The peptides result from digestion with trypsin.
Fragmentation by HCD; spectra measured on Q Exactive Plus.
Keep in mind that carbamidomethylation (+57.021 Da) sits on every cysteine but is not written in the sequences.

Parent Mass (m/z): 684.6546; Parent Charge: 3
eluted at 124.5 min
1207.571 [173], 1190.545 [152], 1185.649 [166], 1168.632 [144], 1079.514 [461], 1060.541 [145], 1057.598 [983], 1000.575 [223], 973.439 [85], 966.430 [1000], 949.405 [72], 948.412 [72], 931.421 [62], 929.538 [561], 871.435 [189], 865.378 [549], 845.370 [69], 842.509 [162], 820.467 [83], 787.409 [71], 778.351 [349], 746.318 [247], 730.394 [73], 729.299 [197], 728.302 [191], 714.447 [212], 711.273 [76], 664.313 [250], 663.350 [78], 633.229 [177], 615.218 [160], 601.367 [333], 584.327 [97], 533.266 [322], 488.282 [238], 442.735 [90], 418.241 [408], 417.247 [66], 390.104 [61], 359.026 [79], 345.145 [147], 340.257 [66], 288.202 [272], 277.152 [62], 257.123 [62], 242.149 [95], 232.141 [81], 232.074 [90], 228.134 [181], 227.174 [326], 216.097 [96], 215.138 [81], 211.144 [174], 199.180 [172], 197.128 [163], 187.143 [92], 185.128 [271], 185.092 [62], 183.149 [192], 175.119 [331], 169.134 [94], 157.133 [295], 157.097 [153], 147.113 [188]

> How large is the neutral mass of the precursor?
2050.942 Da. Working: subtract the proton mass 1.00728 from the m/z, then multiply by 3.

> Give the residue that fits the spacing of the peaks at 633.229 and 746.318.
That is a gap of 113.089, so it matches leucine or isoleucine (L/I) (residue mass 113.084).

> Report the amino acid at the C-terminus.
Arginine, R.

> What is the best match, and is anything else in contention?
ACNDATLVQITSNMDSVGR
Posterior probability: 99%
Not ruled out: nothing close

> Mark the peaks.
y1 (175.119) | y2 (232.141) | y4 (418.241) | y5 (533.266) | y6 (664.313) | y7 (778.351) | y8 (865.378) | y9 (966.430) | y10 (1079.514) | y11 (1207.571) | b2 (232.074) | b6 (633.229) | b7 (746.318) | b9 (973.439) | y9-H2O (948.412) | y9-NH3 (949.405) | y11-NH3 (1190.545) | y15-H2O++ (787.409) | b6-H2O (615.218) | b7-H2O (728.302) | VG internal (157.097) | TL-CO internal (187.143) | TL-H2O internal (197.128) | TL internal (215.138) | VQ internal (228.134) | QI internal (242.149) | CND internal (390.104)

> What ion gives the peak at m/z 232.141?
m/z 232.141 is labelled y2, which refers to the last 2 residues (GR), charge 1+.

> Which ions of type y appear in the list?
y1, y2, y4, y5, y6, y7, y8, y9, y10 and y11.

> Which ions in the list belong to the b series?
b2, b6, b7 and b9.

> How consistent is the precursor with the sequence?
Theory gives m/z 684.6543; the error is then +0.4 ppm.